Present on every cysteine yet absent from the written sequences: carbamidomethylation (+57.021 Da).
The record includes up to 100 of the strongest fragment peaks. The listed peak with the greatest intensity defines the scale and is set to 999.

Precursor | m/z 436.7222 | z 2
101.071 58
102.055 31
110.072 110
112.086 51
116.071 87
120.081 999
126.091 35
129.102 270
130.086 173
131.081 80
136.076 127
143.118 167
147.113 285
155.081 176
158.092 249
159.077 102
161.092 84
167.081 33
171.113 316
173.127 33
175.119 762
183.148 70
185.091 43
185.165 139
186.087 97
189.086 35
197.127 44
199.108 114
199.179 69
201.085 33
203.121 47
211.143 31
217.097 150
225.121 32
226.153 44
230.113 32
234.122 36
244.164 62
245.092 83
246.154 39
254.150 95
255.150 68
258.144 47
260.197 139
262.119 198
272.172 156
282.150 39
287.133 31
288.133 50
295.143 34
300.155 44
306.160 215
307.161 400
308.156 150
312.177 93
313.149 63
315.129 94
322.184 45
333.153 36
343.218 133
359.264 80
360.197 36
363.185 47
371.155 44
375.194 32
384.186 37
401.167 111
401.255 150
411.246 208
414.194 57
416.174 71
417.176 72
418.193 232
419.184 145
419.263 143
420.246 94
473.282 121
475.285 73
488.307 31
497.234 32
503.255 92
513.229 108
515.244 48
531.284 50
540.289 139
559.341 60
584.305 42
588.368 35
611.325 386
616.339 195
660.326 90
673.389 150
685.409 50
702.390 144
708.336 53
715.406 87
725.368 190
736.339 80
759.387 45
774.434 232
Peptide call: FNAEVHR [99%]
Modifications: none
Molecular formula: C38H57N13O11
Intensity explained: 33%
Protein: Large ribosomal subunit protein uL18 (RPL5, P46777)
Residues whose order the peaks leave open: none
Ion assignments: Imm-E = 102.06; Imm-H = 110.07; Imm-R-NH3 = 112.09; Imm-F = 120.08; y1-NH3 = 158.09; y1 = 175.12; a2 = 234.12; b2-NH3 = 245.09; b2 = 262.12; internal AEV = 300.16; y2 = 312.18; internal NAE = 315.13; b3 = 333.15; y6++ = 363.19; y3 = 411.25; y4 = 540.29; y5 = 611.33; y6-NH3 = 708.34; y6 = 725.37

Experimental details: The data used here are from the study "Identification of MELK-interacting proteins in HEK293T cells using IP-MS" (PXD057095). Sample source (organism): Homo sapiens. HEK293T cells transfected 48 h with FLAG-MELK or empty vector; lysates immunoprecipitated with anti-FLAG M2 agarose, eluted with 3×FLAG peptide, trypsin digested; LC-MS/MS on Q Exactive HF. Sample conditions: strain: HEK293T; material: cell lysate; extract: anti-FLAG immunoprecipitate, 3×FLAG peptide eluate; time: 48 h after transfection. Protease for the digest: trypsin. Fragment spectra were generated by HCD and measured on Q Exactive HF.